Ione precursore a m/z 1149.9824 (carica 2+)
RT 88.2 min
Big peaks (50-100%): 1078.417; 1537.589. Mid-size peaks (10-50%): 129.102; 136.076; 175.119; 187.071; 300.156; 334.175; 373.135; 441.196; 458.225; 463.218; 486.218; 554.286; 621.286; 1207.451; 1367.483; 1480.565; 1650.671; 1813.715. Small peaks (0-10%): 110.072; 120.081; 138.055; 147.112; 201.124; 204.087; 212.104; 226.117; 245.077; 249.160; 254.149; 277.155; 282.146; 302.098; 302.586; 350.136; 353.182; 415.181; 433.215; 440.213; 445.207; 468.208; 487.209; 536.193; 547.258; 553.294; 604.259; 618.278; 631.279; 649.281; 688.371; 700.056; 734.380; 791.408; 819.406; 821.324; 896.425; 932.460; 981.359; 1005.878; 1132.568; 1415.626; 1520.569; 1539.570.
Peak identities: y1 = 175.119, y4 = 433.215, y5 = 547.258, y7 = 821.324, y8 = 981.359, y9 = 1078.417, y10 = 1207.451, y11 = 1367.483, y12 = 1480.565, y13 = 1537.589, y14 = 1650.671, y15 = 1813.715, b2 = 187.071, b4 = 373.135, b5 = 486.218, b6 = 649.281, b9 = 932.460, y13-NH3 = 1520.569, b5-H2O = 468.208, b6-H2O = 631.279, a5 = 458.225, a6 = 621.286, int(DE) = 245.077, int(IY-CO) = 249.160, int(IY) = 277.155, int(EGI-H2O) = 282.146, int(EGI) = 300.156, int(DEG) = 302.098, int(GIY) = 334.175, int(DEGI) = 415.181, int(EGIY) = 463.218, immonium Y = 136.076
Proposed peptide: ADEGIYLGLC[Carbamidomethyl]EPC[Carbamidomethyl]NC[Carbamidomethyl]NGNSR
How sure: 99%
Not ruled out: none close
Modified residues: carbamidomethylation on C10, carbamidomethylation on C13 and carbamidomethylation on C15
Molecular formula: C91H143N29O35S3
Precursor error: +1.7 ppm
Matched intensity: 71%
Bonds covered: 14 of 19
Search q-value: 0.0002
Protein: Basement membrane-specific heparan sulfate proteoglycan core protein (GEV33_012193, A0A8J6HA11)
Order not shown by the fragments: A1-D2, E3-G4, N14-C15, G17-S19

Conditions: The sample was taken from Tenebrio molitor. Recorded for this sample: material: ovary; time: 1 days post-eclosion. Peptides were produced with trypsin as the protease. Instrument and fragmentation method: Q Exactive HF, HCD.